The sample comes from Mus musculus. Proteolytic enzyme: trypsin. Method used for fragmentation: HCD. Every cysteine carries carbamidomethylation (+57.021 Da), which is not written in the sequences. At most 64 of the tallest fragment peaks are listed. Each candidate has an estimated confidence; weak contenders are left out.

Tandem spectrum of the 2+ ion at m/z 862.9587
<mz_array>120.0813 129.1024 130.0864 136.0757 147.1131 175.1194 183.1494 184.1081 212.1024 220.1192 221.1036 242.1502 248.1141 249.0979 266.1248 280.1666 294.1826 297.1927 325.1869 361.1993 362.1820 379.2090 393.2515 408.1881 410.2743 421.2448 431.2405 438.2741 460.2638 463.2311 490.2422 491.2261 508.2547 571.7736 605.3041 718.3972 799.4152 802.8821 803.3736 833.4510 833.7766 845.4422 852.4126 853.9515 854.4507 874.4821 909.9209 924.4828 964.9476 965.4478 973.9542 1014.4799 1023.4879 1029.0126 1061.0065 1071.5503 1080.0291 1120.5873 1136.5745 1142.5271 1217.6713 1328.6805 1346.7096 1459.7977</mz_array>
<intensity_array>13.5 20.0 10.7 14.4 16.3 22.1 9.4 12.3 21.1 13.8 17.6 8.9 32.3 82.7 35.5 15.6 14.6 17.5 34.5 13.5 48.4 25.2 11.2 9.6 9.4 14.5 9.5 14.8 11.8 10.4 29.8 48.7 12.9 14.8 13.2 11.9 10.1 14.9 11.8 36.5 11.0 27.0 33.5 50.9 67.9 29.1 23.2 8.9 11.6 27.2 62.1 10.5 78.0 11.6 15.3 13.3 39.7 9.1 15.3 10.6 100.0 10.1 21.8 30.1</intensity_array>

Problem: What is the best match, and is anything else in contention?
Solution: {"QHLEPFVGVLSSHFK": 0.99}

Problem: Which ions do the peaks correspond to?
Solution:
y11: 1217.6713
b2-17: 249.0979
p-17^2: 854.4507
p-18^2: 853.9515
b4-17: 491.2261
b3-17: 362.1820
b2: 266.1248
b2-18: 248.1141
y13: 1459.7977
b4-18: 490.2422
y8: 874.4821
b3: 379.2090
y12: 1346.7096
y1-18: 129.1024
y1: 147.1131
y2: 294.1826
b3-18: 361.1993
imm(F): 120.0813
b5: 605.3041
b4: 508.2547
y6: 718.3972
y1-17: 130.0864
y3: 431.2405

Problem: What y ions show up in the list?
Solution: y1, y2, y3, y6, y8, y11, y12 and y13.

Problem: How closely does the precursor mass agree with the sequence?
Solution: theoretical_mz=862.9596; error=-1.0 ppm.

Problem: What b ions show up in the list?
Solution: b2, b3, b4 and b5.